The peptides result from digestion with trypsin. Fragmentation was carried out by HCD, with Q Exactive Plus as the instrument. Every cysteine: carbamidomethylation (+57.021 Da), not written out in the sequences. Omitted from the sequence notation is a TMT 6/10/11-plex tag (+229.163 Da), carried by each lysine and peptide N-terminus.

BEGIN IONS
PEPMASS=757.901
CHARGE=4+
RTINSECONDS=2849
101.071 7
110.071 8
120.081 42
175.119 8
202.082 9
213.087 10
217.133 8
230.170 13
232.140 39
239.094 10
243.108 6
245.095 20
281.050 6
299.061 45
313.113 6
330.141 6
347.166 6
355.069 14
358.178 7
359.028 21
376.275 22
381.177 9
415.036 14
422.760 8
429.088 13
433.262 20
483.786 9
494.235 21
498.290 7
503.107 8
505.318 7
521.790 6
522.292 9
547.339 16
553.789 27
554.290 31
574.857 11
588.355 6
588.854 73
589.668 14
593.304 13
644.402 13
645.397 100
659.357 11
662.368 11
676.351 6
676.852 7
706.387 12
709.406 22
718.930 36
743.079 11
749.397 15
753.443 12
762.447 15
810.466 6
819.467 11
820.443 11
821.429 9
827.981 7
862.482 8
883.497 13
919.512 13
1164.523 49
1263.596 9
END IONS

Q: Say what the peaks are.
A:
175.119  y(1) +R
232.140  y(2) +G
347.166  y(3) +D
494.235  y(4) +F
593.304  y(5) +V
706.387  y(6) +L
1164.523  y(11)
1263.596  y(12) +V
433.262  b(3)++ +KYD
483.786  b(4)++ +T
588.854  b(6)++ +PI
645.397  b(7)++ +I
718.930  b(8)++ +F
762.447  b(9)++ +S
819.467  b(10)++ +N
883.497  b(11)++ +Q
330.141  y(3)-NH3
753.443  b(9)-H2O++
810.466  b(10)-H2O++
202.082  int SN
243.108  int NQ
101.071  imm Q
120.081  imm F
230.170  whole tag

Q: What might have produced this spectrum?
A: KYDTPIIFSNQVGGNDDLVFDGR
Probability correct: 99%
Apparently also in the isolation window: M(ox)ITAGTVPFPM(ox)LSDGGGK [z=3] - y(1) 376.275, y(4) 547.339, y(5) 662.368, y(6) 749.397, b(6) 820.443, y(7) 862.482, b(7) 919.512